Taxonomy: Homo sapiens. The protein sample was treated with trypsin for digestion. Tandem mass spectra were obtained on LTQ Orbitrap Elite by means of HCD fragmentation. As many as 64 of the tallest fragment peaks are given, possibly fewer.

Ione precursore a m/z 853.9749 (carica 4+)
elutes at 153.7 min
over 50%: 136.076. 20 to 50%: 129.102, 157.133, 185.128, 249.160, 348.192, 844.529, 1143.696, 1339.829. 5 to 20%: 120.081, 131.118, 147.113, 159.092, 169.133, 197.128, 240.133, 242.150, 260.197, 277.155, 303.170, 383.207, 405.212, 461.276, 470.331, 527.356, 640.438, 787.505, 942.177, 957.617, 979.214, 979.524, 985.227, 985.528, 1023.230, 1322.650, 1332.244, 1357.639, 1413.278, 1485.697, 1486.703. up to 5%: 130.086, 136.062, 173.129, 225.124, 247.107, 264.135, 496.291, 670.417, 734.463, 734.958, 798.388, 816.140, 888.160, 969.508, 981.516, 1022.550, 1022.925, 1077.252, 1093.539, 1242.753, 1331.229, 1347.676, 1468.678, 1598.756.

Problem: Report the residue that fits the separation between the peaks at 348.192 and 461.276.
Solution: The step is 113.084; leucine or isoleucine (L/I) has residue mass 113.084 and matches it.

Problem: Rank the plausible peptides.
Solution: ALYLQYTDETFRTTIEKPVWLGFLGPIIK, probability 99%

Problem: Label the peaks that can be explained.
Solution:
imm. F	120.081
y1-H2O	129.102
y1-NH3	130.086
imm. Y	136.076
y1	147.113
a2	157.133
imm. W	159.092
PV-CO internal	169.133
b2	185.128
PV internal	197.128
LQ internal	242.150
LY-CO internal	249.160
y2	260.197
LY internal	277.155
b3	348.192
PVW internal	383.207
YLQ internal	405.212
b4	461.276
y4	470.331
PVWL internal	496.291
y5	527.356
y6	640.438
y12++	670.417
y13++	734.463
y13++ iso1	734.958
y7	787.505
y8	844.529
y24+++	942.177
y9	957.617
y26+++	1022.550
y10	1143.696
y11	1242.753
y23++	1331.229
y12	1339.829

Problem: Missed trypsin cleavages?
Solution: 1 in total, after R12.